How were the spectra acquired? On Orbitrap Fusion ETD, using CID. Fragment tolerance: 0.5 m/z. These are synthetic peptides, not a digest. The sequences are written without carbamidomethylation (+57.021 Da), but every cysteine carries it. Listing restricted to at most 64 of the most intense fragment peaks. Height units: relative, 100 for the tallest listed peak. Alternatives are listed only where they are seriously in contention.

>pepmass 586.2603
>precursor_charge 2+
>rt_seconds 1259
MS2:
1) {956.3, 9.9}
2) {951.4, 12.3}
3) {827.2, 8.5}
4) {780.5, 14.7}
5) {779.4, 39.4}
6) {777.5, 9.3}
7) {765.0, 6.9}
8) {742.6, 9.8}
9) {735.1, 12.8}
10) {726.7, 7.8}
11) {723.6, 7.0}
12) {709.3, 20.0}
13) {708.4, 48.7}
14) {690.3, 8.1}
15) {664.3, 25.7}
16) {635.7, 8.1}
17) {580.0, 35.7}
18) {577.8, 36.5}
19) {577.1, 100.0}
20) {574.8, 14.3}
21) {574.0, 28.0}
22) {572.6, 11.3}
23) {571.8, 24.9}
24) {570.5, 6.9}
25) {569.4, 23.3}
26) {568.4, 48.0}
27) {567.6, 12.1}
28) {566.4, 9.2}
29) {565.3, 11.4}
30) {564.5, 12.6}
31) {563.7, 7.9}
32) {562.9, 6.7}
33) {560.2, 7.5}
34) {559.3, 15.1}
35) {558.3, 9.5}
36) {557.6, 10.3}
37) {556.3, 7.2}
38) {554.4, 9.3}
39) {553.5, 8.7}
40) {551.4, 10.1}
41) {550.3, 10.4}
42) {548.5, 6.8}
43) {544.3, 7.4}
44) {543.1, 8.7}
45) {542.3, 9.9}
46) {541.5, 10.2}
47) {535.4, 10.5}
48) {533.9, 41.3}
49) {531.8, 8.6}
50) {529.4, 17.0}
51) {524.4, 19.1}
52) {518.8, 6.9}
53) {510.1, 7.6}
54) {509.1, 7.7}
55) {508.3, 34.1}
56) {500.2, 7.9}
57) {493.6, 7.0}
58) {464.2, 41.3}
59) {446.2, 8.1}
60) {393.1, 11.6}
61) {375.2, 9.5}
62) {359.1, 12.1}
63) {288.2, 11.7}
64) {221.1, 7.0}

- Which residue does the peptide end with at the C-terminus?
  Serine, symbol S.

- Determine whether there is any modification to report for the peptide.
  Nope.

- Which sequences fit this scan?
  1) SKEYSIAGDDS: near certain

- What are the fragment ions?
  708.4 -> b6; 533.9 -> b10++ or y10-H2O++; 464.2 -> y5; 779.4 -> b7; 508.3 -> b4; 664.3 -> y7; 709.3 -> b6 M+1; 780.5 -> b7 M+1; 951.4 -> b9; 393.1 -> y4; 956.3 -> y9; 827.2 -> y8; 446.2 -> y5-H2O; 690.3 -> b6-H2O; 509.1 -> b4 M+1; 221.1 -> y2